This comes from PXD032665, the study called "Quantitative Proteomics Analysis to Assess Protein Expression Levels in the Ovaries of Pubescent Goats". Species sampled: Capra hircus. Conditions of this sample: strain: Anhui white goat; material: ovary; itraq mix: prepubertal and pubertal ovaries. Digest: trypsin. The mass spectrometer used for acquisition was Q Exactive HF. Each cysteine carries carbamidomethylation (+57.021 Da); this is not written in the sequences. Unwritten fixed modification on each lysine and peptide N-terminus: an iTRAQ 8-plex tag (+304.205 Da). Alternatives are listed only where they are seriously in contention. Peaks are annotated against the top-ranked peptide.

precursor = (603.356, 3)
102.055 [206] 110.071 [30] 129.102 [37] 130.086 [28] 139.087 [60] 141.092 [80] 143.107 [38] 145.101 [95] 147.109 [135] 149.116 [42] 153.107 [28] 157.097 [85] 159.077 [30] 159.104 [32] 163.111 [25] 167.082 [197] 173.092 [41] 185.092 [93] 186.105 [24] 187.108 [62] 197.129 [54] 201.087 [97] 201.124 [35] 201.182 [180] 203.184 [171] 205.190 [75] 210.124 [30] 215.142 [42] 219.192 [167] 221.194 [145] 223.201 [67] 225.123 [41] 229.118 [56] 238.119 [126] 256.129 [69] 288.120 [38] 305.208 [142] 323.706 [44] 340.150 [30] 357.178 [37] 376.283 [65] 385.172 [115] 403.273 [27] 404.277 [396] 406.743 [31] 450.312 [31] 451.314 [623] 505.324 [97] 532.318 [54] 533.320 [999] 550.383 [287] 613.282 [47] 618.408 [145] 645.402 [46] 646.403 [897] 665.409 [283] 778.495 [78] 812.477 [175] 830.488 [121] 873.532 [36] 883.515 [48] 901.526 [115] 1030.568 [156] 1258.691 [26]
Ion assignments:
533.320: b2+
646.403: b3+
451.314: y1+
404.277: b1+
550.383: y2+
665.409: y3+
102.055: imm. E
167.082: int(PS-H2O)
812.477: b5-H2O+
1030.568: b7+
618.408: a3+
305.208: intact tag
238.119: int(PSA-H2O)
830.488: b5+
901.526: b6+
385.172: int(PSAE)
201.087: int(AE)
505.324: a2+
185.092: int(PS)
157.097: int(PS-CO)
778.495: y4+
256.129: int(PSA)
376.283: a1+
229.118: int(LD)
883.515: b6-H2O+
613.282: int(PSAELD)
173.092: int(AE-CO)
288.120: int(SAE)
873.532: a6+
201.124: int(LD-CO)
159.077: int(SA)
1258.691: b9+
Proposed sequence: VELPSAELDVK 0.99
Protein match: AHNAK nucleoprotein 2 (AHNAK2, A0A452EAM6)
Taxon: Capra hircus